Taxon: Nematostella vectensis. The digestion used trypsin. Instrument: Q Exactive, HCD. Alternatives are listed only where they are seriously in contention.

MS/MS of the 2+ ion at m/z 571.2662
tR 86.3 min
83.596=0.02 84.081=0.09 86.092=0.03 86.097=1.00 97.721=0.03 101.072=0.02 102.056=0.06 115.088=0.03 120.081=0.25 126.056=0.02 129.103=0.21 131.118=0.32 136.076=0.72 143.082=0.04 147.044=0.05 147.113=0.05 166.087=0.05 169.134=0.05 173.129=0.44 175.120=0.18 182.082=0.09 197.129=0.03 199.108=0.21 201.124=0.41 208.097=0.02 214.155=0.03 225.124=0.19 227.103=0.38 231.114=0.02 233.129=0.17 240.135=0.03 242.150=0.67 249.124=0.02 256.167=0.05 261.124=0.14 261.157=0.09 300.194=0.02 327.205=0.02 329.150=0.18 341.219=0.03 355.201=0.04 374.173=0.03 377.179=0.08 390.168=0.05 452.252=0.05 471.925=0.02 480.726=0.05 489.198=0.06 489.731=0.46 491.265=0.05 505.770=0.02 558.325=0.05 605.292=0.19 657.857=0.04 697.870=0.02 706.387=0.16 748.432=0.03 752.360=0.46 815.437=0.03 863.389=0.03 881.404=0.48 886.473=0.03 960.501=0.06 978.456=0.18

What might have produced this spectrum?
1. YPEFDLSDR (0.99)

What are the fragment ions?
86.10 is immonium L/I, 102.06 is immonium E, 120.08 is immonium F, 136.08 is immonium Y, 173.13 is int LS-CO, 175.12 is y1, 199.11 is int PE-CO, 201.12 is int LS, 227.10 is int PE, 233.13 is a2, 261.12 is b2, 374.17 is int PEF, 377.18 is y3, 390.17 is b3, 480.73 is y8-H2O++, 489.20 is int PEFD, 489.73 is y8++, 605.29 is y5, 752.36 is y6, 863.39 is y7-H2O, 881.40 is y7, 978.46 is y8